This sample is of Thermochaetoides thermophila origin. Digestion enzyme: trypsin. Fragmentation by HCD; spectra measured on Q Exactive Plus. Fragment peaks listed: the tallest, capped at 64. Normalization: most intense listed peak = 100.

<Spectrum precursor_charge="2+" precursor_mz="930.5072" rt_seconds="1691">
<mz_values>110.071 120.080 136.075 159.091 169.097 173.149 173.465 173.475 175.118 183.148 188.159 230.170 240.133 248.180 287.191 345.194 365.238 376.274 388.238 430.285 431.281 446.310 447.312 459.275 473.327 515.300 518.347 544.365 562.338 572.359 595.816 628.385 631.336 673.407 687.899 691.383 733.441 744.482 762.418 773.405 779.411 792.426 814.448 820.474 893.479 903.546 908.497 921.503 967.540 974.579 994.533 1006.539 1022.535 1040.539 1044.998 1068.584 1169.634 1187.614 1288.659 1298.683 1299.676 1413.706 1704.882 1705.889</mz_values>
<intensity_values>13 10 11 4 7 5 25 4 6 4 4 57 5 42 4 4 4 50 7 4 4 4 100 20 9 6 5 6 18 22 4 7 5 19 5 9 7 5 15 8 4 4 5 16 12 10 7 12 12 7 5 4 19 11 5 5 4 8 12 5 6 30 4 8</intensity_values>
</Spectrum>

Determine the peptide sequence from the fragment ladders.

For the precursor at m/z 930.5072 in charge state 2+, the neutral mass is 1859.000 Da.

y ladder as read from the C-terminus, with water plus a proton (19.018) as the base:
y1 376.274: +357.256 = K(+229.16)
y2 447.312: +71.038 = A
y3 562.338: +115.026 = possibly D
y4 691.383: +129.045 = E
y5 792.426: +101.043 = T
y6 893.479: +101.053 = T
y7 1040.539: +147.060 = F
y8 1187.614: +147.075 = F
y9 1288.659: +101.045 = T
The whole peptide (MH+) lies 571.35 above the last y ion, matching possibly R + W, after taking off the terminal +229.16 (order not shown)

b series read N-terminus first; origin at a proton (1.007):
b1 287.191: +286.184 = G with the terminal +229.16
b2 388.238: +101.047 = T
b3 459.275: +71.037 = A
b4 572.359: +113.084 = L/I
b5 673.407: +101.048 = T
b6 820.474: +147.067 = F
b7 967.540: +147.066 = F
b8 1068.584: +101.044 = T
b9 1169.634: +101.050 = T
b10 1298.683: +129.049 = E
b11 1413.706: +115.023 = possibly D
Spacing between the final b ion and MH+ minus water: 428.29 = possibly A + K(+229.16) (order not shown)

Combined: (tmt)-GTALTFFTTE<gap 115.023>AK(tmt). These steps give only the mass of each gap. L = Leu or Ile.

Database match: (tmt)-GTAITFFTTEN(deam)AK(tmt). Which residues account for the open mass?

115.023 = N(deam) (calculated 115.027)
The whole peptide comes to 1859.008 Da, against 1859.000 measured.

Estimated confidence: 0.99
Explained peaks: 447.312 y2+ | 230.170 whole tag | 376.274 y1+ | 1413.706 b11+ | 572.359 b4+ | 459.275 b3+ | 673.407 b5+ | 1022.535 y7-H2O+ | 562.338 y3+ | 820.474 b6+ | 921.503 prec-H2O++ | 1288.659 y9+ | 967.540 b7+ | 893.479 y6+ | 1040.539 y7+ | 120.080 imm(F) | 691.383 y4+ | 1187.614 y8+ | 388.238 b2+ | 544.365 a4+ | 1299.676 b10+ 13C | 1298.683 b10+ | 1068.584 b8+ | 1169.634 b9+ | 430.285 y2-NH3+ | 287.191 b1+ | 792.426 y5+ | 431.281 a3+